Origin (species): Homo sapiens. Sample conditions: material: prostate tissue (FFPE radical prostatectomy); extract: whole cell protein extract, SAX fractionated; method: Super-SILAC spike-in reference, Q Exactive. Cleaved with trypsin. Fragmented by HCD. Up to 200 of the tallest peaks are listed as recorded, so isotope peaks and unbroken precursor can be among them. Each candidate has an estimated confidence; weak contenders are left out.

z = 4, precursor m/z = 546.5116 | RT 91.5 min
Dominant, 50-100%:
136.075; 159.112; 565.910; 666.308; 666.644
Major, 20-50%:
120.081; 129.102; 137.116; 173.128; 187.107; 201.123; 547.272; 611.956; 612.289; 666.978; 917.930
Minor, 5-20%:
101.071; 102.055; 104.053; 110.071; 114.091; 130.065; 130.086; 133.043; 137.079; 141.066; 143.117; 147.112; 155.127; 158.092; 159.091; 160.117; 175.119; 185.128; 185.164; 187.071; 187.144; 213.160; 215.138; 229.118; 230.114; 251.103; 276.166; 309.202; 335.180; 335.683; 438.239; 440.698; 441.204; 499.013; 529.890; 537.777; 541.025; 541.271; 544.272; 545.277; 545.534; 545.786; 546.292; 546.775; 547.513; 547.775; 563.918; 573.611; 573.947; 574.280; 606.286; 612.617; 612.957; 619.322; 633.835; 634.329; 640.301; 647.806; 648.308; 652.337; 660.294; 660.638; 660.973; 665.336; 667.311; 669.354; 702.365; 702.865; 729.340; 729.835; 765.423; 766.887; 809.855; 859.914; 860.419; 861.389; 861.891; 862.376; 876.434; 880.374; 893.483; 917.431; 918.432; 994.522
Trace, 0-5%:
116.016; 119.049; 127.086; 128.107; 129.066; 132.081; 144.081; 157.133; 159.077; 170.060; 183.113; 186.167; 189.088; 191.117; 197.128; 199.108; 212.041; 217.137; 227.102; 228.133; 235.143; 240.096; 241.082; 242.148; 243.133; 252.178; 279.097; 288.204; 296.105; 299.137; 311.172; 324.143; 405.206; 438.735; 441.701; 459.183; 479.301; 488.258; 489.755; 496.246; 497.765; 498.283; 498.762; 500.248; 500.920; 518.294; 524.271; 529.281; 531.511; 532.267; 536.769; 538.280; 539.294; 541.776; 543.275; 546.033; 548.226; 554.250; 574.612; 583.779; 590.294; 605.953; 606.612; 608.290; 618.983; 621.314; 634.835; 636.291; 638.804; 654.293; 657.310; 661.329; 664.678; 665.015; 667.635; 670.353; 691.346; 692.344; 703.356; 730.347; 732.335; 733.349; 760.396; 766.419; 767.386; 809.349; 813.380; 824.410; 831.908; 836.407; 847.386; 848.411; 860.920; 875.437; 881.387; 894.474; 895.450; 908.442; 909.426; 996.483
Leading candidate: SVYDGEEHGRFMEKLETR (prob. 0.90)
Modifications: none
Chemical formula: C93H143N27O32S
Calculated monoisotopic mass: 2182.0113 Da
Explained intensity: 44%
Cleavages seen: 10 of 17
Source protein: Exocyst complex component 6B (EXOC6B, Q9Y2D4)
Location: 39-56
Species: Homo sapiens
Peak identities: y1 at 175.119, y2 at 276.166, y3 at 405.206, y4 at 518.294, y10 2+ at 633.835, y11 2+ at 702.365, y12 2+ at 766.887, y14 2+ at 859.914, y14 3+ at 573.611, y15 2+ at 917.431, y15 3+ at 611.956, y16 3+ at 666.308, b2 at 187.107, b8 2+ at 459.183, y1-NH3 at 158.092, a2 at 159.112, immonium E at 102.055, immonium M at 104.053, immonium H at 110.071, immonium F at 120.081, immonium Y at 136.075, immonium Y iso1 at 137.079, a2 iso1 at 160.117, y14 3+ iso1 at 573.947, y14 3+ iso2 at 574.280, y14 3+ iso3 at 574.612, y15 3+ iso1 at 612.289, y16 3+ iso1 at 666.644, y16 3+ iso2 at 666.978, y16 3+ iso3 at 667.311, y11 2+ iso1 at 702.865, y12 2+ iso1 at 767.386, y14 2+ iso1 at 860.419, y14 2+ iso2 at 860.920, y15 2+ iso1 at 917.930, y15 2+ iso2 at 918.432